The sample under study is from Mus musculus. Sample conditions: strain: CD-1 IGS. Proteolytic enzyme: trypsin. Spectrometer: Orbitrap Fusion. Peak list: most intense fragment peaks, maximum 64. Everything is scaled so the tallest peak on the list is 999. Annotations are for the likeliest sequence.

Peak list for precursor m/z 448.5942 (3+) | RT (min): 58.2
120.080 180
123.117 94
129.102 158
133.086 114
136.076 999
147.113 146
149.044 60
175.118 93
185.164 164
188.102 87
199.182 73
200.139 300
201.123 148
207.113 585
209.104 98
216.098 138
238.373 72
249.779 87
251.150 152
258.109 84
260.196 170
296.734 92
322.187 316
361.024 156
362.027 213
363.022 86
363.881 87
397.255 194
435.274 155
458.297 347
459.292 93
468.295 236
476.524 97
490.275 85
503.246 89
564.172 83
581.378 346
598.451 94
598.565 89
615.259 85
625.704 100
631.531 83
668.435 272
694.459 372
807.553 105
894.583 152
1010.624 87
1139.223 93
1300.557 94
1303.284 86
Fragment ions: 147.113 y(1) +K, 260.196 y(2) +L, 397.255 y(3) +H, 468.295 y(4) +A, 581.378 y(5) +L, 694.459 y(6) +L, 807.553 y(7) +I, 894.583 y(8) +S, 129.102 y(1)-H2O, 207.113 a(2), 322.187 int(LAH), 435.274 int(LLAH), 136.076 Y immonium
Best candidate: AYNTSILLAHLK
Match probability: 99%
Chemical formula: C62H102N16O17; Theoretical neutral mass: 1342.7609 Da; Precursor error: -0.1 ppm; Explained intensity: 47%; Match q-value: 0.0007; Protein's organism: Mus musculus